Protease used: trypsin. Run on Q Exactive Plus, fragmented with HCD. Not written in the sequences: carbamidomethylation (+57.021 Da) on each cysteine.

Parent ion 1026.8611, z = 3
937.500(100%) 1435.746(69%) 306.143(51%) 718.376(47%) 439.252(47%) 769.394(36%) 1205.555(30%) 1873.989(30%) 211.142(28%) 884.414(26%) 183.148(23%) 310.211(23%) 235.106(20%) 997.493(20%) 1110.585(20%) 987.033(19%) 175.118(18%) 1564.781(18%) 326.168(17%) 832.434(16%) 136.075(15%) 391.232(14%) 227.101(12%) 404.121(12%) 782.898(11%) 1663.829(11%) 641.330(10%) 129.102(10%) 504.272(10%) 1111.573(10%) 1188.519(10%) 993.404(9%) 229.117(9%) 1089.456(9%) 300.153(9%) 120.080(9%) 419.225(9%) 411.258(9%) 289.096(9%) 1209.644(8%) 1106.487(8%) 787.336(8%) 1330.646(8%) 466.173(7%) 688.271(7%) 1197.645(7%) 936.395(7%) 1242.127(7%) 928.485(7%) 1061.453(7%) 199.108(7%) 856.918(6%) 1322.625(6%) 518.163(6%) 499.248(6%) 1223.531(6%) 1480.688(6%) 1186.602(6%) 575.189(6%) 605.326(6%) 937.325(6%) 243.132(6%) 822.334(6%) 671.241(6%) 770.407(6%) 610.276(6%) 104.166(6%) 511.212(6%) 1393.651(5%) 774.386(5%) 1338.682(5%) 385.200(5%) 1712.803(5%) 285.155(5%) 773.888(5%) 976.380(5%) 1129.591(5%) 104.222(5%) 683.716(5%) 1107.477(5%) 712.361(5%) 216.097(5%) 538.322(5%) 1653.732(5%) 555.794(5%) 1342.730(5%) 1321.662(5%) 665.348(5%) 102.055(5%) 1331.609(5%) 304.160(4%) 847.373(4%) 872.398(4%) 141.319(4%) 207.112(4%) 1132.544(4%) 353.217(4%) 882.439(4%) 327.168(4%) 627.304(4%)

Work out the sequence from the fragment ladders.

Precursor m/z 1026.8611, charge 3+, neutral mass 3077.561 Da.

Reading the y ions from the C-terminus, with water plus a proton (19.018) as the start:
y1 175.118: +156.100 = R
y2 304.160: +129.042 = E
y4 504.272: +200.112 = tentatively L/I + S, or T + V, order unknown
y5 641.330: +137.058 = H
y6 712.361: +71.031 = A
y7 769.394: +57.033 = G
y8 884.414: +115.020 = D
y9 997.493: +113.079 = L/I
y10 1110.585: +113.092 = L/I
y11 1209.644: +99.059 = V
y12 1338.682: +129.038 = E
y13 1435.746: +97.064 = P
y14 1564.781: +129.035 = E
y? 1873.989: +309.208 = a gap (residues unknown)
Last y ion to MH+: 1204.58 = a gap (residues unknown)

b series, read from the N-terminus, starting from a proton (1.007):
b2 235.106: +234.099 = tentatively A + Y, or F + S, or H + P, order unknown
b3 306.143: +71.037 = A
b4 419.225: +113.082 = L/I
b? 822.334: +403.109 = a gap (residues unknown)
b? 936.395: +114.061 = N
b? 993.404: +57.009 = G
b? 1106.487: +113.083 = L/I
b? 1205.555: +99.068 = V

These singly charged ions give only part of the sequence: [234.099]AL[403.109]NGLV[309.208]EPEVLLDGAH[200.112]ER. L is written for L/I.

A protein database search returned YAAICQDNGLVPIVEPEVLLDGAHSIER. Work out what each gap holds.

The gap of 234.099 is YA, calculated 234.100.
The gap of 403.109 is C[Carbamidomethyl]QD, calculated 403.116.
The gap of 309.208 is PIV, calculated 309.205.
The gap of 200.112 is SI, calculated 200.116.
Its calculated mass is 3077.549 Da, and the precursor gives 3077.561.

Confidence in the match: confident
Assignments: 175.118 -> y1 | 304.160 -> y2 | 504.272 -> y4 | 641.330 -> y5 | 712.361 -> y6 | 769.394 -> y7 | 385.200 -> y7²⁺ | 884.414 -> y8 | 997.493 -> y9 | 499.248 -> y9²⁺ | 1110.585 -> y10 | 555.794 -> y10²⁺ | 1209.644 -> y11 | 605.326 -> y11²⁺ | 1338.682 -> y12 | 1435.746 -> y13 | 718.376 -> y13²⁺ | 1564.781 -> y14 | 782.898 -> y14²⁺ | 1663.829 -> y15 | 832.434 -> y15²⁺ | 1873.989 -> y17 | 937.500 -> y17²⁺ | 987.033 -> y18²⁺ | 1186.602 -> y22²⁺ | 1330.646 -> y24²⁺ | 235.106 -> b2 | 306.143 -> b3 | 419.225 -> b4 | 822.334 -> b7 | 936.395 -> b8 | 993.404 -> b9 | 1106.487 -> b10 | 1205.555 -> b11 | 1321.662 -> y12-NH3 | 773.888 -> y14-H2O²⁺ | 774.386 -> y14-NH3²⁺ | 928.485 -> y17-H2O²⁺ | 1242.127 -> y23-NH3²⁺ | 976.380 -> b9-NH3 | 1089.456 -> b10-NH3 | 1188.519 -> b11-NH3 | 1322.625 -> b25-H2O²⁺ | 207.112 -> a2 | 391.232 -> a4 | 183.148 -> int. PI-CO | 199.108 -> int. EP-CO | 211.142 -> int. PI | 227.101 -> int. EP | 229.117 -> int. VE | 243.132 -> int. IE | 285.155 -> int. NGL | 289.096 -> int. CQ | 310.211 -> int. LVP | 326.168 -> int. VEP | 404.121 -> int. CQD | 439.252 -> int. PIVE | 518.163 -> int. CQDN | 665.348 -> int. PIVEPE | 102.055 -> immonium E | 136.075 -> immonium Y